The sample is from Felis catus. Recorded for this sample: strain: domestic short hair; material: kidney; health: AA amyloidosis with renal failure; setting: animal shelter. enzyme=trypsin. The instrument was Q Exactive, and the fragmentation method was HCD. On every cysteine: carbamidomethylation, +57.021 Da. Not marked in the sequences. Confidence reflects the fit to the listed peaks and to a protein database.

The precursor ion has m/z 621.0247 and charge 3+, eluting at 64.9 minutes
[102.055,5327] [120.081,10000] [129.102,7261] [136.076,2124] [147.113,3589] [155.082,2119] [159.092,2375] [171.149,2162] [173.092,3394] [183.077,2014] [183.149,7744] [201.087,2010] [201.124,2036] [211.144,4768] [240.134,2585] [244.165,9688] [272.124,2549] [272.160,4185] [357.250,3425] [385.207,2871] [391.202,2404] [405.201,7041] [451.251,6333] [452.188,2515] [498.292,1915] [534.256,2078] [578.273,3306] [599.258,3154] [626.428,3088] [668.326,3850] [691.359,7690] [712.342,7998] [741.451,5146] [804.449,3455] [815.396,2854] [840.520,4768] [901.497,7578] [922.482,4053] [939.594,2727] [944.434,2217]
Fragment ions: 147.113 (y1); 244.165 (y2); 357.250 (y3); 626.428 (y6); 741.451 (y7); 840.520 (y8); 939.594 (y9); 452.188 (b4); 599.258 (b5); 712.342 (b6); 405.201 (b7²⁺); 922.482 (b8); 129.102 (y1-H2O); 102.055 (a1); 183.149 (internal LP-CO); 211.144 (internal LP); 272.124 (internal VDG); 385.207 (internal DGVL); 120.081 (imm(F))
Suggested sequence: ENHAFLPIVVDGVLLPK (confidence 98%)
Modified residues: none
Molecular formula: C88H141N21O23
Calculated mass: 1860.0509 Da
Mass error: +0.7 ppm
Share of listed intensity explained: 59%
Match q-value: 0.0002
Precursor neutral mass: 1860.052 Da
Order not fixed by the main ion series: E1-A4, G12-L14
Probably mixed in: EAVEKEFEPLLNWMK, charge 3, m/z 621.65; its peaks: 201.087 (b2); 578.273 (y4); 691.359 (y5); 804.449 (y6); 901.497 (y7)